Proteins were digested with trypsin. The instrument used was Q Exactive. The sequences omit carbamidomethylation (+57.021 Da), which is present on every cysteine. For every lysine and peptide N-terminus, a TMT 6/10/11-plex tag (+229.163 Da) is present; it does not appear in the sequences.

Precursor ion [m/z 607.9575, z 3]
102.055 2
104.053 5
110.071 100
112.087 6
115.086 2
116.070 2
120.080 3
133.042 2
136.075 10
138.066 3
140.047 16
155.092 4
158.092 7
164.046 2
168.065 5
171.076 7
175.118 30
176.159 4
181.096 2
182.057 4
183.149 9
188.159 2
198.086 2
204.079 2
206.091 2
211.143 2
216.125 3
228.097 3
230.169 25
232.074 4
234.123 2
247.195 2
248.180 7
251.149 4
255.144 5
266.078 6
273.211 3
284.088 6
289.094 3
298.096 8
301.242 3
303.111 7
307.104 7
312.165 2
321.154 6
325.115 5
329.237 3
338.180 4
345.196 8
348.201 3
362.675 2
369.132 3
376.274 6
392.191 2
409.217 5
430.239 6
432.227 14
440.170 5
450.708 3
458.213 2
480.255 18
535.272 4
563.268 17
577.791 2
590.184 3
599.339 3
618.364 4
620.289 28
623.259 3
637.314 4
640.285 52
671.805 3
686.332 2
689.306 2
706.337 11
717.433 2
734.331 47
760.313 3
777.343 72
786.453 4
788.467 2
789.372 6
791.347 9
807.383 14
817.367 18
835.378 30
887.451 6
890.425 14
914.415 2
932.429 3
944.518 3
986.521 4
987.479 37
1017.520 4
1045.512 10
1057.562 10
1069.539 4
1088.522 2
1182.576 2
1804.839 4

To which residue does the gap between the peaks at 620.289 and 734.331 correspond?
The residue matching the gap of 114.042 is asparagine (N), residue mass 114.043.

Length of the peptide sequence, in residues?
It contains 14 residues.

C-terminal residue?
R (arginine).

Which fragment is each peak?
175.118 y1 +R, 338.180 y2 +Y, 409.217 y3 +A, 480.255 y4 +A, 640.285 y5 +C, 777.343 y6 +H, 890.425 y7 +L, 987.479 y8 +P, 1088.522 y9 +T, 345.196 b1 +D, 432.227 b2 +S, 563.268 b3 +M, 620.289 b4 +G, 734.331 b5 +N, 835.378 b6 +T, 932.429 b7 +P, 1045.512 b8 +L, 1182.576 b9 +H, 671.805 b10(2+) +C, 158.092 y1-NH3, 321.154 y2-NH3, 392.191 y3-NH3, 623.259 y5-NH3, 760.313 y6-NH3, 817.367 b6-H2O, 914.415 b7-H2O, 535.272 a3, 706.337 a5, 807.383 a6, 1017.520 a8, 183.149 internal PL-CO, 204.079 internal CA-CO, 211.143 internal PL, 232.074 internal CA, 251.149 internal LH, 298.096 internal HC, 303.111 internal MGN, 348.201 internal PLH, 369.132 internal HCA, 440.170 internal HCAA, 104.053 immonium M, 110.071 immonium H, 112.087 immonium R-NH3, 133.042 immonium C(cam), 136.075 immonium Y, 230.169 tag ion

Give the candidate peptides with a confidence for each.
- DSMGNTPLHCAAYR - 0.99

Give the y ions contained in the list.
y1, y2, y3, y4, y5, y6, y7, y8 and y9.

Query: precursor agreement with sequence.
Since the calculated m/z is 607.9573, the error works out to +0.3 ppm.